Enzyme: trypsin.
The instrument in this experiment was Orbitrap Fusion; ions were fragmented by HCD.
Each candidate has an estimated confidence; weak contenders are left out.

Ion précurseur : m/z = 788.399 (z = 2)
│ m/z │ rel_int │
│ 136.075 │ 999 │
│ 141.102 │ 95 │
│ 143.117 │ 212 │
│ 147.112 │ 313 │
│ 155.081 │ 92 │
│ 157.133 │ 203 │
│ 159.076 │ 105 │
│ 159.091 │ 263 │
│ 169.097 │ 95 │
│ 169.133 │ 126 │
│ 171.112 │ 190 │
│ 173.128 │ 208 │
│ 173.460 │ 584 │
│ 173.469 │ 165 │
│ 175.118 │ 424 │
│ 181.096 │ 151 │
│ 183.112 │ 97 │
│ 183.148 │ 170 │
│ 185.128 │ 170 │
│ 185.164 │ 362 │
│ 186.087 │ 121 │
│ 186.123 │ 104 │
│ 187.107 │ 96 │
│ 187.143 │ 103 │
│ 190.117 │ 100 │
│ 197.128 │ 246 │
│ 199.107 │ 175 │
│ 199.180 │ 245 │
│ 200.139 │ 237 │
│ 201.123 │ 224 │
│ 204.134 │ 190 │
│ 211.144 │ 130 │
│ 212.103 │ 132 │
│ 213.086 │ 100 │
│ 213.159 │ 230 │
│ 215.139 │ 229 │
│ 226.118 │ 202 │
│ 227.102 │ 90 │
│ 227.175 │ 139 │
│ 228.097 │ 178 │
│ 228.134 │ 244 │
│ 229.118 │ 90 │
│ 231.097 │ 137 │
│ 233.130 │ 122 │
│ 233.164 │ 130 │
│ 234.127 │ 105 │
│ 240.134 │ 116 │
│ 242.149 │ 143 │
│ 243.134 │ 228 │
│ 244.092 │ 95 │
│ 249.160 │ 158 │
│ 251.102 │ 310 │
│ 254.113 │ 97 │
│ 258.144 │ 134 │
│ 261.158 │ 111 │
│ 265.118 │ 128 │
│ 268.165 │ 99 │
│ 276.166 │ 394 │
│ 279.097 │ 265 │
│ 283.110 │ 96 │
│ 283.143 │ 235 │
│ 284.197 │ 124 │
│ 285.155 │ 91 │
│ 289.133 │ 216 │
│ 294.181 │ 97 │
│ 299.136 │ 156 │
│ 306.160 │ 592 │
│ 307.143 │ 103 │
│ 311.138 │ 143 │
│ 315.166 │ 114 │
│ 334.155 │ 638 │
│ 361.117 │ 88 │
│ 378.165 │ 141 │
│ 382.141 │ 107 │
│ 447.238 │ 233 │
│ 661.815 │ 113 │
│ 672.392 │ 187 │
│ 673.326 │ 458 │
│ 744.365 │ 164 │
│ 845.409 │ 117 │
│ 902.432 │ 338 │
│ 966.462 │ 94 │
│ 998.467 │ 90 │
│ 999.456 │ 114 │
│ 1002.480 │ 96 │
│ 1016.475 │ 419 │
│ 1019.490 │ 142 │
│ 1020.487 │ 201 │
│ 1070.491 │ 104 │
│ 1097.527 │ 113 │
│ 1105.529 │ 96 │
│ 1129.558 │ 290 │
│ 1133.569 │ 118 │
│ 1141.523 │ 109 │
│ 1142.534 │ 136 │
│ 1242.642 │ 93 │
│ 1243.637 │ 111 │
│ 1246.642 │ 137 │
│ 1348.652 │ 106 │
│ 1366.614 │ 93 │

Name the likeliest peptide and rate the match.
WFLLNGTAPGQDTR (prob. 99%)

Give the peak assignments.
ion	m/z
immonium W	159.091
y1	175.118
internal-APG	226.118
y2	276.166
internal-LNG	285.155
a2	306.160
b2	334.155
b3	447.238
y6	673.326
y7	744.365
y8	845.409
y9	902.432
y10-H2O	998.467
y10-NH3	999.456
y10	1016.475
y11	1129.558
y12	1242.642
y12 13C	1243.637

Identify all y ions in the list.
y1, y2, y6, y7, y8, y9, y10, y11 and y12.

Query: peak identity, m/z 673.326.
The peak at m/z 673.326 is the ion y6, which here means the last 6 residues (PGQDTR), charge 1+.

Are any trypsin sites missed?
No missed cleavages.

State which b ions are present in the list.
b2 and b3.